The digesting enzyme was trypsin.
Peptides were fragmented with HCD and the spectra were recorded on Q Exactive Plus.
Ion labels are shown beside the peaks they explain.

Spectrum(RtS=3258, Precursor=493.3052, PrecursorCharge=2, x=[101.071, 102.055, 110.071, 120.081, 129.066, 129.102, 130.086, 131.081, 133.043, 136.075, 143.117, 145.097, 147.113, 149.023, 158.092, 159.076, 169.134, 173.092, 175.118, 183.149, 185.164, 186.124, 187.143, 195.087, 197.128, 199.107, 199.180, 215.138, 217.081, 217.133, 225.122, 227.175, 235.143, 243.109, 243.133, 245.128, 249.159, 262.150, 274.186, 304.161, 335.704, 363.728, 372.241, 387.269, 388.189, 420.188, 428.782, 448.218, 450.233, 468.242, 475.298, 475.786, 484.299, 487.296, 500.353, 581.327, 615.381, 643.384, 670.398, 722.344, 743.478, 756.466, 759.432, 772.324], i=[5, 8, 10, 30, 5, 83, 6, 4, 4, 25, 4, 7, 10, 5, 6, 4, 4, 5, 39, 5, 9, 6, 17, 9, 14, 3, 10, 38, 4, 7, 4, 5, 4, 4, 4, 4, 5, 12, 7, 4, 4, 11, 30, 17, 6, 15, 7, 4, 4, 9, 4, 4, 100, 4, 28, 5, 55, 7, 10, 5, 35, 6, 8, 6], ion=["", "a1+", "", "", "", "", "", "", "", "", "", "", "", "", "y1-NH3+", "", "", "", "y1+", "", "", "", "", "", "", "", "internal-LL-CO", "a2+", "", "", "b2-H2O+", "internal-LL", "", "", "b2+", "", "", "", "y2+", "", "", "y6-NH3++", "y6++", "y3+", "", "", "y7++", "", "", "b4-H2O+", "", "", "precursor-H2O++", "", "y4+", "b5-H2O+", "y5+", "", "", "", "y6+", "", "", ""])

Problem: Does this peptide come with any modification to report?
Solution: None.

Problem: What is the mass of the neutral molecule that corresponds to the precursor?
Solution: From (m/z − 1.00728) × 2 we get 984.596 Da.

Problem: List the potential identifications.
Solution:
  EIKDLLVR (99%)

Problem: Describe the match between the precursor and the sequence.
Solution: Compared with the calculated m/z (493.3057), the error amounts to -0.9 ppm.

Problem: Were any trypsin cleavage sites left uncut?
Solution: Missed sites: 1, after K3.